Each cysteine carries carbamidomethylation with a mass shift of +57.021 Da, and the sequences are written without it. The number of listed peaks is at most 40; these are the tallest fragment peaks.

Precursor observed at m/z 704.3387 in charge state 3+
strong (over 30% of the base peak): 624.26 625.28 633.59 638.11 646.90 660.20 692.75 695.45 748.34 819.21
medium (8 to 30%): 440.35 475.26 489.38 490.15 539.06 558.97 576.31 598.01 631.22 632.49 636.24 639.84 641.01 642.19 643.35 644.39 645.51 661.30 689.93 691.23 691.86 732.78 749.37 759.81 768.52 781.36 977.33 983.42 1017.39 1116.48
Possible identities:
1. RSLS(ph)EQPVVDTATATEQAK | tentative, 55%
2. RS(ph)LSEQPVVDTATATEQAK | tentative, 45%
Peak annotations, taking the likeliest candidate:
* 646.90 = b(11)++
* 633.59 = b(12)-H3PO4++
* 748.34 = y(7)
* 819.21 = b(15)++ or y(8)
* 576.31 = y(5)
* 781.36 = b(6)
* 475.26 = y(4)
* 749.37 = y(7) M+1
* 539.06 = b(9)++
* 983.42 = b(18)++
* 558.97 = y(11)-H2O++
* 598.01 = b(11)-H3PO4++
* 732.78 = b(13)++
* 489.38 = b(8)++
* 636.24 = b(5)-NH3
* 440.35 = b(8)-H3PO4++
* 768.52 = b(14)++
* 977.33 = b(8)

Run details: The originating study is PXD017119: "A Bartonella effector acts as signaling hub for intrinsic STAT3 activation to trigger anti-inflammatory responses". organism=Mus musculus. Measured on LTQ Orbitrap Elite. Low-resolution MS/MS; allow 0.5 m/z on fragment masses.